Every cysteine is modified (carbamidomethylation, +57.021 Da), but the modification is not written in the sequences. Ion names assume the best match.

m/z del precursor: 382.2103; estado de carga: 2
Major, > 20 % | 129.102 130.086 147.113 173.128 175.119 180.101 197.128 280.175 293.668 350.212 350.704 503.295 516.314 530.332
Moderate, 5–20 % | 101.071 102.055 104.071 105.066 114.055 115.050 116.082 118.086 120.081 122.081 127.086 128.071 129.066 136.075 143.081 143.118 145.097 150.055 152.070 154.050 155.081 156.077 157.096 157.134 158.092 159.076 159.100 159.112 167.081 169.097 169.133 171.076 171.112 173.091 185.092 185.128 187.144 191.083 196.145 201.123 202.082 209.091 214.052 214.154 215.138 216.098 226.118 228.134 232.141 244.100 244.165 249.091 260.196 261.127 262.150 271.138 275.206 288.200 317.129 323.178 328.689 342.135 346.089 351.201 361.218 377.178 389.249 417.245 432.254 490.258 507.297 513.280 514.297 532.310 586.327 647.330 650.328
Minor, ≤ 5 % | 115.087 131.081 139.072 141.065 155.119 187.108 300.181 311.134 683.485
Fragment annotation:
158.092  y1-17
175.119  y1
197.128  b2-64
261.127  b2
350.212  prec-64^2
361.218  y3
432.254  y4
503.295  y5
586.327  y6-64
650.328  y6
Proposed sequence: LM[+15.9949]AASVR
Match probability: 95%
Modifications: oxidation on M2; Error: +0.3 ppm; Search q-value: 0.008; Measured neutral mass: 762.406 Da

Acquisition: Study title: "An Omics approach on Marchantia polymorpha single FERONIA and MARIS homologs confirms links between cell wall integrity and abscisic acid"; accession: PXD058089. The sample was obtained from Marchantia polymorpha. Sample details: run type: fraction series; material: thallus with rhizoids; pooled conditions: Tak-1, Tak-2, Mpfer-1, Mpmri-1; extract: strong cation exchange fractionation; fraction: SCX fraction 6. Protease used: trypsin. Fragmentation: HCD; instrument: Q Exactive Plus.